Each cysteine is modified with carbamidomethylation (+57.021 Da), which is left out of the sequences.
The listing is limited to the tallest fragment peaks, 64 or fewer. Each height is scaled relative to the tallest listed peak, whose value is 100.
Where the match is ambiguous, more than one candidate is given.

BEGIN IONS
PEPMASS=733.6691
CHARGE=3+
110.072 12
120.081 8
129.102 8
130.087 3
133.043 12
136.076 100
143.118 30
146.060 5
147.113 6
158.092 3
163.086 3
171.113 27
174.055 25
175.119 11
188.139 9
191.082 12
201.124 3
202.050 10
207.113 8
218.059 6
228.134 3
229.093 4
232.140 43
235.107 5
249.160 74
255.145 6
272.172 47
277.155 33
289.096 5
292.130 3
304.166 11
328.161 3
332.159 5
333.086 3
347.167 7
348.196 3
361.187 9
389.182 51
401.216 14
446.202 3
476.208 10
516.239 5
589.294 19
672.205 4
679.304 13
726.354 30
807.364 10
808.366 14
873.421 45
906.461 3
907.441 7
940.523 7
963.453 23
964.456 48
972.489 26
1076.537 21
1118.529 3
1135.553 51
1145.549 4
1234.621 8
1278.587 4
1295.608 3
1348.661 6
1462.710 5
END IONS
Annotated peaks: y(1)+ at 175.119 | y(2)+ at 232.140 | y(3)+ at 347.167 | y(4)+ at 476.208 | y(5)+ at 589.294 | y(6)+ at 726.354 | y(7)+ at 873.421 | y(8)+ at 972.489 | y(9)+ at 1135.553 | y(10)+ at 1234.621 | y(11)+ at 1348.661 | y(12)+ at 1462.710 | b(2)+ at 277.155 | y(1)-NH3+ at 158.092 | y(9)-NH3+ at 1118.529 | a(2)+ at 249.160 | YA-CO internal at 207.113 | GC internal at 218.059 | NN internal at 229.093 | YA internal at 235.107 | AGC internal at 289.096 | YAG internal at 292.130 | NNV internal at 328.161 | CGD internal at 333.086 | imm(H) at 110.072 | imm(F) at 120.081 | imm(C(cam)) at 133.043 | imm(Y) at 136.076
First choice: LYAGCGDNNVYVFHLEDGR 99%
PTMs: only the fixed ones | Elemental formula: C96H139N27O31S | Monoisotopic mass: 2197.9851 Da | Error: +0.2 ppm | Explained intensity: 54% | Backbone bonds with an ion: 13 of 18 | Order not fixed by the main ion series: L1-Y2, A3-D7

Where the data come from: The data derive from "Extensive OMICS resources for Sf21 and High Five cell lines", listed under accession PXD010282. The study's record names Spodoptera frugiperda and Trichoplusia ni. Sample conditions: strain: Sf21; material: cells; extract: tryptic peptides, high pH reversed-phase prefractionated; method: MaxQuant Andromeda peak list, HCD FTMS. The peptides result from digestion with trypsin. Fragment peaks have been charge-reduced to 1+ wherever their charge could be determined.